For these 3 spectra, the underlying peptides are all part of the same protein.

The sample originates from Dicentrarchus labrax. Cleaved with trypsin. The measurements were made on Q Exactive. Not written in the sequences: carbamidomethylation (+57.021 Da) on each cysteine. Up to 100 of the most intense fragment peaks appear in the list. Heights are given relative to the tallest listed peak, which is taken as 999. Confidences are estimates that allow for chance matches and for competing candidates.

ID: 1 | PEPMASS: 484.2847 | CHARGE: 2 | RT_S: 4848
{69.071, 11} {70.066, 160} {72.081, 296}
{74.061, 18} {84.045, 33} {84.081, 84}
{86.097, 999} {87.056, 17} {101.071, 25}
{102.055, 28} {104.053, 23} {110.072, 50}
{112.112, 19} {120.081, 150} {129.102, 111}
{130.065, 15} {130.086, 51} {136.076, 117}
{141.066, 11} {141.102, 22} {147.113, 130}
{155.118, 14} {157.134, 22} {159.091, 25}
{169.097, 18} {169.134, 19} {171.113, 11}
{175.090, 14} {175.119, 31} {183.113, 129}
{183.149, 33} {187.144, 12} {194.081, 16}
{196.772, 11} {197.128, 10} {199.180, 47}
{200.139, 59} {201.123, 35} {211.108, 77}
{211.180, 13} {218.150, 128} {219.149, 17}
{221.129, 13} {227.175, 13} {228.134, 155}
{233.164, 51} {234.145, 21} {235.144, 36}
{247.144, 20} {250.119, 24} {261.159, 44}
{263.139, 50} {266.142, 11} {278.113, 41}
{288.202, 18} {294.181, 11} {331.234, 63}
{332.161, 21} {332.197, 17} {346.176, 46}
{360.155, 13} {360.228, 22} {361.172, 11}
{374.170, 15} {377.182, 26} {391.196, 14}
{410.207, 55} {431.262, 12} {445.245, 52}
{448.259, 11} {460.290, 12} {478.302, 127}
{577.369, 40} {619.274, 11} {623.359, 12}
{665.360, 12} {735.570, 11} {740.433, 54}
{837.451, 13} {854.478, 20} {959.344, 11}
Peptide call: LNYVFLAK
Confidence in the match: 0.99
Lower-ranked matches: none in contention
Matched peaks:
ion	m/z
Imm-V	72.081
Imm-K-NH3	84.081
Imm-L/I	86.097
Imm-N	87.056
Imm-F	120.081
y1-H2O	129.102
y1-NH3	130.086
Imm-Y	136.076
y1	147.113
a2	200.139
y2-NH3	201.123
b2-NH3	211.108
y2	218.150
int(VF-CO)	219.149
b2	228.134
int(FL-CO)	233.164
int(YV-CO)	235.144
int(VF)	247.144
int(NY-CO)	250.119
int(FL)	261.159
int(YV)	263.139
int(NY)	278.113
y3	331.234
int(FLA)	332.197
int(VFL)	360.228
b3-NH3	374.170
int(NYV)	377.182
b3	391.196
int(YVF)	410.207
int(VFLA)	431.262
y4-H2O	460.290
y4	478.302
y5	577.369
y6	740.433
y7-NH3	837.451
y7	854.478

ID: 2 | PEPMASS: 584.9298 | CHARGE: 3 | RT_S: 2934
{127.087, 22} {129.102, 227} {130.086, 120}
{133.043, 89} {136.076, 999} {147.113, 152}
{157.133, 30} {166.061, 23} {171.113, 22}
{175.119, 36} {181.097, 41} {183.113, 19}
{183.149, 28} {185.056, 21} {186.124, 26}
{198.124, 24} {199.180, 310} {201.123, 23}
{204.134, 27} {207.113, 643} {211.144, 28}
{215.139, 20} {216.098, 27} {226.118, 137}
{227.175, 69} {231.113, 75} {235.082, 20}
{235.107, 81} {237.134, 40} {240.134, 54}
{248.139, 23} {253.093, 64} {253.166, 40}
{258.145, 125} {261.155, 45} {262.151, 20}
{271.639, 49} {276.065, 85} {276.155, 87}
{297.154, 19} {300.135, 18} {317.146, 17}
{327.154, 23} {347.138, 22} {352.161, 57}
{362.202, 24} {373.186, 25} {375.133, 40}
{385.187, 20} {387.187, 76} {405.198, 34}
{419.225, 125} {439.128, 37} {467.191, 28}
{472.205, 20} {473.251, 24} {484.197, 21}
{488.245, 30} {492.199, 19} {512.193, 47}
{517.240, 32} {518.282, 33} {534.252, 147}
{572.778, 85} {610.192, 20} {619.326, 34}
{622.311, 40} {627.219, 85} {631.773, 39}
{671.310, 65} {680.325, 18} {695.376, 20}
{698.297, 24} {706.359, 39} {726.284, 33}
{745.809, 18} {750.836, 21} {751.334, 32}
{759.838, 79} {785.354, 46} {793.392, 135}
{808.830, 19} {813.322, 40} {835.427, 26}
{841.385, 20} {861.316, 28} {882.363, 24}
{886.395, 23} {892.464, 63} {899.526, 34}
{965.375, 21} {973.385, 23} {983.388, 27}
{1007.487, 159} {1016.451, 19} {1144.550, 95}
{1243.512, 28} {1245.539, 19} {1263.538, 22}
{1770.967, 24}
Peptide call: AYCDVHDVSSTLEEK
Confidence in the match: 0.99
Lower-ranked matches: none in contention
Matched peaks:
ion	m/z
y1-H2O	129.102
y1-NH3	130.086
Imm-C(cam)	133.043
Imm-Y	136.076
y1	147.113
a2	207.113
int(TL)	215.139
b2	235.107
int(VH)	237.134
int(HD)	253.093
y2-H2O	258.145
int(CD)	276.065
y2	276.155
int(DVH)	352.161
int(CDV)	375.133
y3-H2O	387.187
y3	405.198
int(YCD)	439.128
int(DVHD)	467.191
int(CDVH)	512.193
y4	518.282
y10++	572.778
y5	619.326
y11++	622.311
y12-NH3++	671.310
y6	706.359
y13-H2O++	750.836
y13-NH3++	751.334
y13++	759.838
y7	793.392
b7	861.316
y8	892.464
y9	1007.487
y10	1144.550

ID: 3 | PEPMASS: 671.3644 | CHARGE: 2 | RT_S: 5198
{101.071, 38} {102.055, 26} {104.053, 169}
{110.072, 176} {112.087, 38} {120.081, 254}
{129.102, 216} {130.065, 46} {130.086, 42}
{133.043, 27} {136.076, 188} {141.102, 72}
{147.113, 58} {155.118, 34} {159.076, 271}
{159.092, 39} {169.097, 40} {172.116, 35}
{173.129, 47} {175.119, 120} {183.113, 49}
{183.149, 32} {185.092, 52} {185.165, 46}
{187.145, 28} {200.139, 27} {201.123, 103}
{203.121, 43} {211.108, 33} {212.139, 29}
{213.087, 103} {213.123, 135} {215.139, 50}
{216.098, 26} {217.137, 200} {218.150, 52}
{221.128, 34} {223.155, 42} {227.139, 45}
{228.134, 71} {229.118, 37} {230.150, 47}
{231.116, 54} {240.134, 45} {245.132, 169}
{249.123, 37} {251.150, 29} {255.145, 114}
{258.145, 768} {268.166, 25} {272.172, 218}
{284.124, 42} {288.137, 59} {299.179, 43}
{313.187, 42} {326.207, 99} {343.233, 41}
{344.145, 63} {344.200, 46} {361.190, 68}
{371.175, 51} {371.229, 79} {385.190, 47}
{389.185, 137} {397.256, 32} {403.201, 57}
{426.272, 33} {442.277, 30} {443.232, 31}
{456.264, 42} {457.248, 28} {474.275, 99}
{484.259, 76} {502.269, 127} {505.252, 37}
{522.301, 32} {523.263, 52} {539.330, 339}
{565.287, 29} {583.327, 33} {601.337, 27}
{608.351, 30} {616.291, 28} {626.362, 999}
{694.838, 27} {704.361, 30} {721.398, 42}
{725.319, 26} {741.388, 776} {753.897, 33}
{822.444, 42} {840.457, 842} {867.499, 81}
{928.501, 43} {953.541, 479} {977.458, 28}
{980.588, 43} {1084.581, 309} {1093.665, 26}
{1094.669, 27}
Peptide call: TGVMLVDSPGLPR
Confidence in the match: 0.99
Lower-ranked matches: none in contention
Matched peaks:
ion	m/z
Imm-M	104.053
Imm-R-NH3	112.087
b2	159.076
y1	175.119
int(SP)	185.092
int(VM-CO)	203.121
int(ML-CO)	217.137
a3	230.150
int(VM)	231.116
b3-H2O	240.134
int(ML)	245.132
y2-NH3	255.145
b3	258.145
int(PGL)	268.166
y2	272.172
int(GVM)	288.137
int(VML)	344.200
a4	361.190
b4-H2O	371.175
b4	389.185
y4	442.277
a5	474.275
b5-H2O	484.259
b5	502.269
y5-NH3	522.301
y5	539.330
b6-H2O	583.327
b6	601.337
y6-H2O	608.351
y6	626.362
y7	741.388
y8-H2O	822.444
y8	840.457
y9	953.541
y10	1084.581

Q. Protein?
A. Regulator of microtubule dynamics protein 2 (LOC127379365, A0A8C4FA86).

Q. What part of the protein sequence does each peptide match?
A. TGVMLVDSPGLPR (52-64), AYCDVHDVSSTLEEK (223-237), LNYVFLAK (359-366).

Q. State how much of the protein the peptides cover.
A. 36 out of 410 residues (9%).